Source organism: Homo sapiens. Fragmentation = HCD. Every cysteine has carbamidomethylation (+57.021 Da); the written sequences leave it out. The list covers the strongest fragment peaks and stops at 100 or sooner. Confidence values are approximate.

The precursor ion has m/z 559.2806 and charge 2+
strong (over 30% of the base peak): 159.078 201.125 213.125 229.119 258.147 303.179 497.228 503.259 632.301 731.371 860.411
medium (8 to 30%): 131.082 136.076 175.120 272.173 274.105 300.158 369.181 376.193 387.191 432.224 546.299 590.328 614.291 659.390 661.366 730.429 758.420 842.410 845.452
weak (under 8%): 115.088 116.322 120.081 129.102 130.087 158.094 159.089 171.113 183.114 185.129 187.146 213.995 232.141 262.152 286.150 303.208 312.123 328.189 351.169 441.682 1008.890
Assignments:
- y1 +R, 175.120
- y2 +G, 232.141
- y3 +A, 303.179
- y4 +E, 432.224
- y5 +A, 503.259
- y6 +E, 632.301
- y7 +V, 731.371
- y8 +E, 860.411
- b2 +SA, 159.078
- b3 +V, 258.147
- b4 +E, 387.191
- y1-NH3, 158.094
- y3-NH3, 286.150
- y6-H2O, 614.291
- y8-H2O, 842.410
- b4-H2O, 369.181
- a2, 131.082
- AV internal, 171.113
- VE-CO internal, 201.125
- VE internal, 229.119
- AVE internal, 300.158
- VEV internal, 328.189
First choice: SAVEVEAEAGR (confidence 99%)
Monoisotopic mass: 1116.5411 Da | Explained intensity: 68% | Bonds covered: 9 of 10 | Species: Homo sapiens